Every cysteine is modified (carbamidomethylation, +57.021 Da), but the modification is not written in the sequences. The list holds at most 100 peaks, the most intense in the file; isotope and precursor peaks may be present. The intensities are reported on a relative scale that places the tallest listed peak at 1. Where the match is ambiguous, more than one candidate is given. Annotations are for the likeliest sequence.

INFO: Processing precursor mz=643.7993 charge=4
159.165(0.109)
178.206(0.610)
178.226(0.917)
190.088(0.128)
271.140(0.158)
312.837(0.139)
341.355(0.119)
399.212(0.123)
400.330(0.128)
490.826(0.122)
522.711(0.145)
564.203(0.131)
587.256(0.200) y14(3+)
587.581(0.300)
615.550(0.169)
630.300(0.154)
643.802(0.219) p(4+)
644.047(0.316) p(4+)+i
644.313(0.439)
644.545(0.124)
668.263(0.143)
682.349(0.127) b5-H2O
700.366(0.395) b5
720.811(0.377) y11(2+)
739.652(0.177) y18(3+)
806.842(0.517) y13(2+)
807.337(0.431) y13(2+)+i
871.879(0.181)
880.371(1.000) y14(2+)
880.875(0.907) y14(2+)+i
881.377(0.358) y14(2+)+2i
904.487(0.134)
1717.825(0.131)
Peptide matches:
1. LK[GG]EQSIFGDHRDEEEETHMK: 90%
Mods: a diglycine remnant of ubiquitin on K2 | Formula: C107H166N32O40S | Precursor error: +0.8 ppm | Matched intensity: 52% | Backbone bonds with an ion: 5 of 19 | Species: Homo sapiens | Observed mass: 2571.168 Da | Stretches of unproven order: L1-K2, E3-S5, G8-D9, H10-K20

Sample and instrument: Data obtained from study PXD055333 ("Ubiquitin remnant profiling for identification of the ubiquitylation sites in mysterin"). The sample analysed here came from Homo sapiens. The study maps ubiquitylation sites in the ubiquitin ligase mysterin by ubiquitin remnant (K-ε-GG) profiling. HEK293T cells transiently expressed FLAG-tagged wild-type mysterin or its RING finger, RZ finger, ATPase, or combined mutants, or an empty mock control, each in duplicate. HEK293T lysates trypsin-digested; K-ε-GG ubiquitin remnant peptides enriched (PTMScan kit); EASY-nLC 1200 C18 120-min gradient; Orbitrap Fusion Lumos DDA, HCD 30%. Sample details: strain: HEK293T; material: cells; genotype: mysterin RZ finger mutant (H4509A) overexpression; extract: K-ε-GG ubiquitin remnant peptide enrichment. The digestion used trypsin. Fragmentation: HCD; instrument: Orbitrap Fusion Lumos.